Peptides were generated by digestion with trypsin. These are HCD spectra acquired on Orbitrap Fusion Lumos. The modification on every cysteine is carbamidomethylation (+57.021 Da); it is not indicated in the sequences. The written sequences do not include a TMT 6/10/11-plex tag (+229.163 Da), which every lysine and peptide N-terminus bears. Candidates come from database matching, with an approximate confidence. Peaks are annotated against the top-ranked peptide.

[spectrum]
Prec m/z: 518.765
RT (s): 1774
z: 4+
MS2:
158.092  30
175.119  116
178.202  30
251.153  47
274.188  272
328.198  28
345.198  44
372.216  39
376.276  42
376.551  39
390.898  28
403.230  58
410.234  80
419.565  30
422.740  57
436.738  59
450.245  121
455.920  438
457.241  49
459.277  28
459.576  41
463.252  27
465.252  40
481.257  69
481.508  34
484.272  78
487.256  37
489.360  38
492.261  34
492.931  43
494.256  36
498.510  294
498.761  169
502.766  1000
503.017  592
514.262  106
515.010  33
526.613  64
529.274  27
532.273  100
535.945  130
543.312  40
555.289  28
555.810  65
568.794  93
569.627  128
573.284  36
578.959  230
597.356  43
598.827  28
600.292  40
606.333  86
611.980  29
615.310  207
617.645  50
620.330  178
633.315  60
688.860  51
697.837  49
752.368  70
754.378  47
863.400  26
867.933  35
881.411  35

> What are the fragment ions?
{"y1 +R": 175.119, "y2 +V": 274.188, "y3 +E": 403.230, "y4 +E": 532.273, "b1 +D": 345.198, "b2 2+ +R": 251.153, "b4 2+ +LE": 372.216, "b5 2+ +E": 436.738, "b7 3+ +VR": 376.551, "b8 3+ +E": 419.565, "b9 3+ +H": 465.252, "b10 3+ +M(+15.99)": 514.262, "b12 3+ +EE": 600.292, "b13 3+ +V": 633.315, "y1-NH3": 158.092, "y5-CH4SO": 615.310, "y6-CH4SO": 752.368, "y7-CH4SO": 881.411, "b2-NH3": 484.272, "b3-NH3": 597.356, "b7-NH3 2+": 555.810, "b8-NH3 2+": 620.330, "b9-NH3 2+": 688.860, "parent-CH4SO 4+": 502.766, "parent-CH4SO 4+ isotope": 503.017}

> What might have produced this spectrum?
DRLEEVREHM(+15.99)EEVR [99%]

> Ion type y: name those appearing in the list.
y1, y2, y3 and y4.

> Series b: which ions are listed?
b1, b2, b4, b5, b7, b8, b9, b10, b12 and b13.